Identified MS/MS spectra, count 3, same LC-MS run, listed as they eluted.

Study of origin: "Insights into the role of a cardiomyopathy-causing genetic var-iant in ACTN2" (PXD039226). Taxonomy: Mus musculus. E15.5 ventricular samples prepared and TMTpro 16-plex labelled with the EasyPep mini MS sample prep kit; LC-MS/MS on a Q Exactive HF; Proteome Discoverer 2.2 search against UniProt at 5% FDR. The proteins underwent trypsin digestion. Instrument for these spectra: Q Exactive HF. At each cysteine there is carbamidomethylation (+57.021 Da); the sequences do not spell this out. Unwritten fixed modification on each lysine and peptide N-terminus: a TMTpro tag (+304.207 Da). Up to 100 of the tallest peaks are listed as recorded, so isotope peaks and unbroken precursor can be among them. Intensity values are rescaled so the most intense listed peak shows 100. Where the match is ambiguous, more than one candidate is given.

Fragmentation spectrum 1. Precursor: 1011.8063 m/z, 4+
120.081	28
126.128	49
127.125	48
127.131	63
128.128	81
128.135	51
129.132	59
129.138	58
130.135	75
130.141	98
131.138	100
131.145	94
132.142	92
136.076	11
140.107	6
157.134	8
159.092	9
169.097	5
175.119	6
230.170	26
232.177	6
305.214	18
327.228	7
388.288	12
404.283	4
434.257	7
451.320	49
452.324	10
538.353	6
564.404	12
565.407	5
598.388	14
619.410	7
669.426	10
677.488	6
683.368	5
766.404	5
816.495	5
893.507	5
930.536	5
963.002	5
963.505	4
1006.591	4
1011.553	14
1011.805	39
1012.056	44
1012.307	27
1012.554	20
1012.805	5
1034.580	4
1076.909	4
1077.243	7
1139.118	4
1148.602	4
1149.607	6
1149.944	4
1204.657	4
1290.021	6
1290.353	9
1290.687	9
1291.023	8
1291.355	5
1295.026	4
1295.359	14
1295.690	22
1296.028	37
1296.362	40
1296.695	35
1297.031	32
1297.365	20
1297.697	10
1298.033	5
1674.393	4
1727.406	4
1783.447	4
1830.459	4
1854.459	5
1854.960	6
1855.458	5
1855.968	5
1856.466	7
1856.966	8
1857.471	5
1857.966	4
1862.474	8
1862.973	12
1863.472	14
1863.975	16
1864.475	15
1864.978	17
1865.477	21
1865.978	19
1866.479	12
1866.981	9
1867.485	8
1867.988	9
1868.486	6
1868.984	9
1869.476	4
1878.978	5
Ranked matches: {"EQGFLSFWRGNLANVIRYFPTQALNFAFK with an M+1 precursor": "85%"}
Matched peaks: 120.08 is imm F, 126.13 is reporter, 127.13 is reporter, 127.13 is reporter, 128.13 is reporter, 128.14 is reporter, 129.13 is reporter, 129.14 is reporter, 130.14 is reporter, 130.14 is reporter, 131.14 is reporter, 131.15 is reporter, 132.14 is reporter, 136.08 is imm Y, 159.09 is imm W, 305.21 is cleaved tag, 434.26 is b1, 451.32 is y1, 452.32 is y1 iso1, 598.39 is y2, 669.43 is y3, 766.40 is b4, 816.50 is y4, 930.54 is y5, 963.00 is b14^2, 963.51 is b14^2 iso1, 1011.55 is prec^4, 1011.81 is prec^4 iso1, 1012.06 is prec^4 iso2, 1012.31 is prec^4 iso3

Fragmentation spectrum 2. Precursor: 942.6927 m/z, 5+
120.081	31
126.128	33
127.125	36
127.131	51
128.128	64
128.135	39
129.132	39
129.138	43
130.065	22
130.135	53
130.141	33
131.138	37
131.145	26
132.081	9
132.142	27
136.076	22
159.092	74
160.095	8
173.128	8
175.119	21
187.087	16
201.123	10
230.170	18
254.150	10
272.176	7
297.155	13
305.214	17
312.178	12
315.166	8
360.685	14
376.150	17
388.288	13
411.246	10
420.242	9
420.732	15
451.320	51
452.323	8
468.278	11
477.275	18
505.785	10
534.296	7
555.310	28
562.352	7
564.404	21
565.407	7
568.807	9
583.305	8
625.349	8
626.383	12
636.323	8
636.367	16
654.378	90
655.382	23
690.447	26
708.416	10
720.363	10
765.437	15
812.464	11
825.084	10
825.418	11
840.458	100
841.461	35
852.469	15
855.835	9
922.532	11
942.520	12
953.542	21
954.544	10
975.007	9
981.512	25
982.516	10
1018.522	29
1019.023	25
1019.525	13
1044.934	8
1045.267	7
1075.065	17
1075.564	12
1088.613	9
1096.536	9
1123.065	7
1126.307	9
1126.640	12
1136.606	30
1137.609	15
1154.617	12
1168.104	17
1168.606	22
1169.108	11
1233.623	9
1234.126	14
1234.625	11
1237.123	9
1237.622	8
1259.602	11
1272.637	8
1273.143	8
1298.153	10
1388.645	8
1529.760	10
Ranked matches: {"YSVWIGGSILASLSTFQQMWISKQEYDESGPSIVHR with an M+1 precursor": "99%"}
Matched peaks: 120.08 is imm F, 126.13 is reporter, 127.13 is reporter, 127.13 is reporter, 128.13 is reporter, 128.14 is reporter, 129.13 is reporter, 129.14 is reporter, 130.14 is reporter, 130.14 is reporter, 131.14 is reporter, 131.15 is reporter, 132.14 is reporter, 136.08 is imm Y, 159.09 is imm W, 160.10 is imm W iso1, 173.13 is SI-CO internal, 175.12 is y1, 201.12 is SI internal, 305.21 is cleaved tag, 312.18 is y2, 315.17 is IGGS internal, 411.25 is y3, 468.28 is b1, 555.31 is b2, 626.38 is a3, 636.37 is b3-H2O, 654.38 is b3, 655.38 is b3 iso1, 708.42 is y6, 765.44 is y7, 812.46 is a4, 840.46 is b4, 841.46 is b4 iso1, 852.47 is y8, 953.54 is b5, 954.54 is b5 iso1, 975.01 is y14^2, 981.51 is y9, 982.52 is y9 iso1, 1018.52 is y15^2, 1019.02 is y15^2 iso1, 1019.53 is y15^2 iso2, 1075.07 is y16^2, 1075.56 is y16^2 iso1, 1096.54 is y10, 1136.61 is b8-H2O, 1137.61 is b8-H2O iso1, 1154.62 is b8, 1168.10 is y17^2, 1168.61 is y17^2 iso1, 1169.11 is y17^2 iso2, 1233.62 is y18^2, 1234.13 is y18^2 iso1, 1234.63 is y18^2 iso2, 1259.60 is y11, 1388.65 is y12

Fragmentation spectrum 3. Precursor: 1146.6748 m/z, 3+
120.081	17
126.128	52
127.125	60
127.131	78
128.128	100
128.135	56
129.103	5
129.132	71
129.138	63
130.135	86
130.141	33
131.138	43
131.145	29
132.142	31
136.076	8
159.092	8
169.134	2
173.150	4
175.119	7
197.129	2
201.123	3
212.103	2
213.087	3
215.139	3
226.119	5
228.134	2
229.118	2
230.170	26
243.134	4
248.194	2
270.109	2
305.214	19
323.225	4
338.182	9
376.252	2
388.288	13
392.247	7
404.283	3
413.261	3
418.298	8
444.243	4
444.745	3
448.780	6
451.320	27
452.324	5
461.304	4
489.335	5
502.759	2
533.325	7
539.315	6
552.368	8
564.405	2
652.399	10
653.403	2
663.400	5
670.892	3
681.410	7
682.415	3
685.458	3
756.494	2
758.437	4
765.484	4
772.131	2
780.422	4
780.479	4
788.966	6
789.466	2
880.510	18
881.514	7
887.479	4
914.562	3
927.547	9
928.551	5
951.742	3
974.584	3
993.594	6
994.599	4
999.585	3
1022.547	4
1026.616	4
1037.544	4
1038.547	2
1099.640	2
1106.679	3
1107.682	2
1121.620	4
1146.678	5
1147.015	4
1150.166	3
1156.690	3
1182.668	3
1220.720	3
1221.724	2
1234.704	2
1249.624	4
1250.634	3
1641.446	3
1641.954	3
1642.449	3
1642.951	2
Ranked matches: {"SFLLDLLNATGKDSLTLVFVETK with an M+1 precursor": "99%"}
Matched peaks: 120.08 is imm F, 126.13 is reporter, 127.13 is reporter, 127.13 is reporter, 128.13 is reporter, 128.14 is reporter, 129.13 is reporter, 129.14 is reporter, 130.14 is reporter, 130.14 is reporter, 131.14 is reporter, 131.15 is reporter, 132.14 is reporter, 305.21 is cleaved tag, 392.25 is b1, 451.32 is y1, 452.32 is y1 iso1, 539.32 is b2, 552.37 is y2, 652.40 is b3, 653.40 is b3 iso1, 663.40 is y3-H2O, 681.41 is y3, 682.42 is y3 iso1, 765.48 is b4, 780.48 is y4, 880.51 is b5, 881.51 is b5 iso1, 927.55 is y5, 928.55 is y5 iso1, 993.59 is b6, 994.60 is b6 iso1, 1026.62 is y6, 1106.68 is b7, 1107.68 is b7 iso1, 1220.72 is b8, 1221.72 is b8 iso1